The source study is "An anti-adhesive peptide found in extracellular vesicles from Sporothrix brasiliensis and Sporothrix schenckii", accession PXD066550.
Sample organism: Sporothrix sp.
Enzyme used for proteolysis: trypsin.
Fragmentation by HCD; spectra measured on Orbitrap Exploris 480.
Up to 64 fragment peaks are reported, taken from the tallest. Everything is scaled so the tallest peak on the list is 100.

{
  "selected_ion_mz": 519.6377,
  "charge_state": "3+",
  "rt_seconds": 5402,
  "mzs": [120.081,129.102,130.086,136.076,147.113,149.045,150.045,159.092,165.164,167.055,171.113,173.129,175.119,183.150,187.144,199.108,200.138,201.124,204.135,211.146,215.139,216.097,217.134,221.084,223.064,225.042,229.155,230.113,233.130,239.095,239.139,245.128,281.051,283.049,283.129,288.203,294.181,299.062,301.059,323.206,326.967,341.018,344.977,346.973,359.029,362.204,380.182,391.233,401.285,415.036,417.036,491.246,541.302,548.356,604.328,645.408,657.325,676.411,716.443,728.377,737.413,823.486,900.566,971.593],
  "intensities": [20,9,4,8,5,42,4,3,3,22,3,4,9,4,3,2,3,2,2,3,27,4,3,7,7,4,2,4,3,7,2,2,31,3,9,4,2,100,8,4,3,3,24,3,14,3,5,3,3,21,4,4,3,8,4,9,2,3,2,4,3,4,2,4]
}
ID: LTSFHAAIAPFILR (confidence 0.99)
PTMs: none
Theoretical neutral mass: 1555.8875 Da
Mass error: +2.4 ppm
Matched intensity: 19%
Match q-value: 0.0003
From protein: ATP-dependent DNA helicase Hrp3 (hrp3, A0ABP0BST5)
Order not fixed by the main ion series: L1-T2, S3-H5
Matched peaks: 120.081 = immonium F; 175.119 = y1; 187.144 = a2; 215.139 = b2; 288.203 = y2; 323.206 = y5++; 401.285 = y3; 548.356 = y4; 645.408 = y5; 657.325 = b6; 716.443 = y6; 728.377 = b7; 900.566 = y8; 971.593 = y9